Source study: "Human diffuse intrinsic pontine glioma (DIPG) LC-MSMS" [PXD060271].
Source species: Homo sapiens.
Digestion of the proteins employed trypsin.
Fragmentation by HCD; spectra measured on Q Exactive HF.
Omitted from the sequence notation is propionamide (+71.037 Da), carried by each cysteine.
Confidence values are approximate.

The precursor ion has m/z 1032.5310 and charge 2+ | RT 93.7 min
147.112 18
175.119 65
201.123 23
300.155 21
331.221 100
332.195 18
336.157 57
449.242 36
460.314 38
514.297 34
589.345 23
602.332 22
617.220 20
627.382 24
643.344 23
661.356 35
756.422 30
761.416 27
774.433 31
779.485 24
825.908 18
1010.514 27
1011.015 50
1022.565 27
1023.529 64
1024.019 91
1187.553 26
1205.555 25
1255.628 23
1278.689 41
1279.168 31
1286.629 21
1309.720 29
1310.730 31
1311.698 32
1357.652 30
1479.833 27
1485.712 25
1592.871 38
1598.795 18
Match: TAYILQAVESAWEGVDRR 90%
Modified residues: none | Elemental formula: C91H142N26O29 | Theoretical neutral mass: 2063.0436 Da | Error: +1.9 ppm | Bonds covered: 6 of 17 | Protein: Activating signal cointegrator 1 complex subunit 2 (ASCC2, Q9H1I8) | Residues: 392-409 | Taxon: Homo sapiens | Precursor neutral mass: 2063.047 Da
Peak labels:
- 175.119: y1
- 300.155: internal-AVE
- 331.221: y2
- 336.157: b3
- 449.242: b4
- 602.332: y5
- 761.416: b7
- 1023.529: precursor-H2O++
- 1024.019: precursor-NH3++
- 1187.553: y10-NH3
- 1286.629: y11-NH3
- 1357.652: y12-NH3
- 1485.712: y13-NH3
- 1598.795: y14-NH3